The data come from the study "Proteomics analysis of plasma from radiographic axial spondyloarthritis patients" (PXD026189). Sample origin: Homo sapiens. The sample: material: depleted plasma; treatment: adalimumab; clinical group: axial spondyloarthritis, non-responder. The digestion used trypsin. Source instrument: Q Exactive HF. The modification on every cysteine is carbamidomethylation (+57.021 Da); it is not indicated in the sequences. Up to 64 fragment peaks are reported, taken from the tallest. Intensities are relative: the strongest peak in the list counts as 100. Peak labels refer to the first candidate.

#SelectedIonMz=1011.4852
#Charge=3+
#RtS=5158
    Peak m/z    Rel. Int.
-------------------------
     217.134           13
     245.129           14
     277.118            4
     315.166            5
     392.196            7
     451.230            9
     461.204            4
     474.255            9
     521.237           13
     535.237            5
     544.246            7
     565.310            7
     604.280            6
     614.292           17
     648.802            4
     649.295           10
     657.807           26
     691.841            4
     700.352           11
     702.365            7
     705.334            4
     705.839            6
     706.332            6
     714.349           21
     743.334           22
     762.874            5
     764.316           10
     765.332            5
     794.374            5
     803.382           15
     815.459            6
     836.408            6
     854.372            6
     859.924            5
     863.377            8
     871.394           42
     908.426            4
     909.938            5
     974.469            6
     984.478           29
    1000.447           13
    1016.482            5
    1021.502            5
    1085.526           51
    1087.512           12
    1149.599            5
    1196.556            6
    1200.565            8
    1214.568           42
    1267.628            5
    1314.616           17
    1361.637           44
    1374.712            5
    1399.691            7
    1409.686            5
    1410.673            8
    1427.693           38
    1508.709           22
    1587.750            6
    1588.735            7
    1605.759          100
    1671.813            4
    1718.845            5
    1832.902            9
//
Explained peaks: 451.230 -> y(3), 614.292 -> y(4), 743.334 -> y(5), 871.394 -> y(6), 984.478 -> y(7), 1085.526 -> y(8), 1214.568 -> y(9), 1361.637 -> y(10), 1508.709 -> y(11), 1605.759 -> y(12), 803.382 -> y(12)(2+), 1718.845 -> y(13), 859.924 -> y(13)(2+), 1832.902 -> y(14), 521.237 -> b(4), 649.295 -> b(5), 764.316 -> b(6), 1000.447 -> b(8), 544.246 -> b(9)(2+), 1200.565 -> b(10), 1314.616 -> b(11), 657.807 -> b(11)(2+), 1427.693 -> b(12), 714.349 -> b(12)(2+), 762.874 -> b(13)(2+), 1671.813 -> b(14), 836.408 -> b(14)(2+), 909.938 -> b(15)(2+), 974.469 -> b(16)(2+), 854.372 -> y(6)-17, 1196.556 -> y(9)-18, 1587.750 -> y(12)-18, 1588.735 -> y(12)-17, 794.374 -> y(12)-18(2+), 908.426 -> y(14)-17(2+), 535.237 -> b(9)-18(2+), 648.802 -> b(11)-18(2+), 1409.686 -> b(12)-18, 1410.673 -> b(12)-17, 705.839 -> b(12)-17(2+), 1016.482 -> b(17)-17(2+), 1399.691 -> a(12), 217.134 -> int. PF-28, 245.129 -> int. PF, 277.118 -> int. FE, 315.166 -> int. SIN, 392.196 -> int. PFF
Rank 1: YDKNQDVHSINLPFFETLQEYFER 0.99
PTMs: none | Formula: C139H198N34O43 | Explained intensity: 87% | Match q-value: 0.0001 | Precursor neutral mass: 3031.434 Da | Stretches of unproven order: Y1-N4, V7-H8, F22-R24